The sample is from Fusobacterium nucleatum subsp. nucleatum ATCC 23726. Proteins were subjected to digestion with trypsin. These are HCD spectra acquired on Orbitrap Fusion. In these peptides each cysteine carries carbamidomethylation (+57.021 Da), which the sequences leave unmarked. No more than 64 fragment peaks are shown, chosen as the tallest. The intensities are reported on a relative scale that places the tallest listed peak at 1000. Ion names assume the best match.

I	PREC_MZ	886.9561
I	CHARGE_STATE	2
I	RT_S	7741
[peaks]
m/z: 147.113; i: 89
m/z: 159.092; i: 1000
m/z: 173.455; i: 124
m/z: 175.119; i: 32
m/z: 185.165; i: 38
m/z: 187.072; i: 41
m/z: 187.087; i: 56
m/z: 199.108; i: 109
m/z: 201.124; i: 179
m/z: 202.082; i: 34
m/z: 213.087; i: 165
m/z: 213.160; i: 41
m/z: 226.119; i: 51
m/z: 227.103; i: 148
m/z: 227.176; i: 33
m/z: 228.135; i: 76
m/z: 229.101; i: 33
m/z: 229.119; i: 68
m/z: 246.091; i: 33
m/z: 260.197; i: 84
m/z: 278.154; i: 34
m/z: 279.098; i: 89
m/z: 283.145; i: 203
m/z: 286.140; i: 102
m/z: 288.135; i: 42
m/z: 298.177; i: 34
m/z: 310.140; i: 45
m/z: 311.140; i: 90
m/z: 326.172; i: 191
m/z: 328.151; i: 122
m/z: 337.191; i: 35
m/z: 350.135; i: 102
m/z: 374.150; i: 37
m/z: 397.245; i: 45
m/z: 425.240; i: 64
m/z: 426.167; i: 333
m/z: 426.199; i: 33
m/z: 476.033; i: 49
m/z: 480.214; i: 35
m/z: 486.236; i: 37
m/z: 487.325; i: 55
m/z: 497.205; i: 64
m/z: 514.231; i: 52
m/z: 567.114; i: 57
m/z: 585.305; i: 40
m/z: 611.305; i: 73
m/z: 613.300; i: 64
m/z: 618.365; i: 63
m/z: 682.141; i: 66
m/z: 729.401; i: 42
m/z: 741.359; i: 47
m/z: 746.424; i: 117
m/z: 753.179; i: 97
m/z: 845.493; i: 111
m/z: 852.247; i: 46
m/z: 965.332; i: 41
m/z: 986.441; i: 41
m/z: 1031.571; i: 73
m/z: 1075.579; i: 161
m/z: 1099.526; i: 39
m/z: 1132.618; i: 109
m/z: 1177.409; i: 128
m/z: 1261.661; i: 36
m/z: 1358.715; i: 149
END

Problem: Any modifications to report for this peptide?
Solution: The answer is no.

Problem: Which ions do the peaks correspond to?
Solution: y1+ = 147.113 | imm(W) = 159.092 | a2+ = 201.124 | b2+ = 229.119 | y2+ = 260.197 | int. PET-H2O = 310.140 | int. PET = 328.151 | int. QMN = 374.150 | y4+ = 487.325 | int. WPET = 514.231 | int. PETWV = 613.300 | y5+ = 618.365 | y6-NH3+ = 729.401 | int. PETWVQ = 741.359 | y6+ = 746.424 | y7+ = 845.493 | y8+ = 1031.571 | y9+ = 1132.618 | y10+ = 1261.661 | y11+ = 1358.715

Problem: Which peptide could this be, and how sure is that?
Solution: DLWPETWVQMNIIK
Confidence: near certain, 99%
Not ruled out: none

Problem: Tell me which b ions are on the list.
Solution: b2.